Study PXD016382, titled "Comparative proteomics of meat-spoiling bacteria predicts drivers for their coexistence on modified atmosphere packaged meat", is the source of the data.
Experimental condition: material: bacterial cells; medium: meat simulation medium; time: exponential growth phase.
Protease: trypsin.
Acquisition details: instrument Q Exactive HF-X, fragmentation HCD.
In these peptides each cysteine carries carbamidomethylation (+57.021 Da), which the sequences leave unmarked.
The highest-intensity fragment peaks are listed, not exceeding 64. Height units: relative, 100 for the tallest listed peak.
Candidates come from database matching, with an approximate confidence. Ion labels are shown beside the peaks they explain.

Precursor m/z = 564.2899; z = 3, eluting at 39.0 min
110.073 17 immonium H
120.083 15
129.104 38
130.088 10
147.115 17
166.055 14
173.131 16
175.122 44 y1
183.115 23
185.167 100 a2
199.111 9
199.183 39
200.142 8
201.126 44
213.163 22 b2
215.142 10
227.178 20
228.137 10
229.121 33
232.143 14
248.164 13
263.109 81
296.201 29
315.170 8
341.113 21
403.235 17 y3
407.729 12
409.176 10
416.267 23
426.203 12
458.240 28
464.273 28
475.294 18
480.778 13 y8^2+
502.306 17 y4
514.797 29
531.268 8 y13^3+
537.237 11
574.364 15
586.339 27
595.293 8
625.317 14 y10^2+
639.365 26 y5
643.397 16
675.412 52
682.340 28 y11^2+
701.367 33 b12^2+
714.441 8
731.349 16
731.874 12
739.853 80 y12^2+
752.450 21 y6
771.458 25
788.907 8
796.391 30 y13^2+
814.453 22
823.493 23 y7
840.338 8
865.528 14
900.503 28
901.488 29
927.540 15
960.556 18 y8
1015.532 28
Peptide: VLDNCEHALHVLDR
Match confidence: 0.99
PTMs: only the fixed ones; Molecular formula: C71H115N23O23S; Intensity explained: 34%; Cleavages seen: 12 of 13; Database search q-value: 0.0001; Species: Carnobacterium divergens; Precursor neutral mass: 1689.848 Da; Order not shown by the fragments: C5-E6
Likely interfering peptide: IDEGANLGAIR (2+), giving 229.121 (b2) | 416.267 (y4) | 643.397 (y6) | 771.458 (y8) | 900.503 (y9) | 1015.532 (y10)